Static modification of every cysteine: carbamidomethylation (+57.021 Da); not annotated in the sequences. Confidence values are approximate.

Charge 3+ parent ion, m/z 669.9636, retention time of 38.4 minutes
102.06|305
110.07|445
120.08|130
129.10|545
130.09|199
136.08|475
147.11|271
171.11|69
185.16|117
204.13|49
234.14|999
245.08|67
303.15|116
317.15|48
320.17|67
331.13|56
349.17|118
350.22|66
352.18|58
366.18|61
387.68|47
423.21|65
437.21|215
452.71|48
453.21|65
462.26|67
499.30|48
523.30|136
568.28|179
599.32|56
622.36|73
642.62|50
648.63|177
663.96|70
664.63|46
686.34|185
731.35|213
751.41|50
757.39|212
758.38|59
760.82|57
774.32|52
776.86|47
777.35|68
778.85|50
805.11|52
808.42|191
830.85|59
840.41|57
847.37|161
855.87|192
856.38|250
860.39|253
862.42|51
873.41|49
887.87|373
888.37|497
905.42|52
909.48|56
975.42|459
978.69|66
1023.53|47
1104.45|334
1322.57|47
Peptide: YRTFYEDEM[+15.9949]ASHLDSK
ID confidence: high, 99%
Cleavages seen: 13 of 15
Residues the ladder does not order: Y1-R2, T3-F4
Annotated peaks:
102.06|305 [immonium E]
110.07|445 [immonium H]
120.08|130 [immonium F]
129.10|545 [y1-H2O]
130.09|199 [y1-NH3]
136.08|475 [immonium Y]
147.11|271 [y1]
171.11|69 [?]
185.16|117 [?]
204.13|49 [?]
234.14|999 [y2]
245.08|67 [internal-ED]
303.15|116 [b2-NH3]
317.15|48 [?]
320.17|67 [b2]
331.13|56 [?]
349.17|118 [y3]
350.22|66 [?]
352.18|58 [?]
366.18|61 [b5 2+]
387.68|47 [?]
423.21|65 [?]
437.21|215 [?]
452.71|48 [y8 2+]
453.21|65 [internal-SHLD]
462.26|67 [y4]
499.30|48 [?]
523.30|136 [?]
568.28|179 [b4]
599.32|56 [y5]
622.36|73 [?]
642.62|50 [?]
648.63|177 [parent-CH4SO 3+]
663.96|70 [parent-H2O 3+]
664.63|46 [?]
686.34|185 [y6]
731.35|213 [b5]
751.41|50 [?]
757.39|212 [y7]
758.38|59 [?]
760.82|57 [?]
774.32|52 [?]
776.86|47 [?]
777.35|68 [?]
778.85|50 [?]
805.11|52 [?]
808.42|191 [?]
830.85|59 [?]
840.41|57 [?]
847.37|161 [?]
855.87|192 [?]
856.38|250 [?]
860.39|253 [b6]
862.42|51 [?]
873.41|49 [?]
887.87|373 [b14 2+]
888.37|497 [b14 2+ iso1]
905.42|52 [?]
909.48|56 [?]
975.42|459 [b7]
978.69|66 [?]
1023.53|47 [?]
1104.45|334 [b8]
1322.57|47 [?]

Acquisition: Organism(s): Homo sapiens. Sample details: method: Q Exactive, LC-MS/MS. The protease used was trypsin. The method of fragmentation was HCD.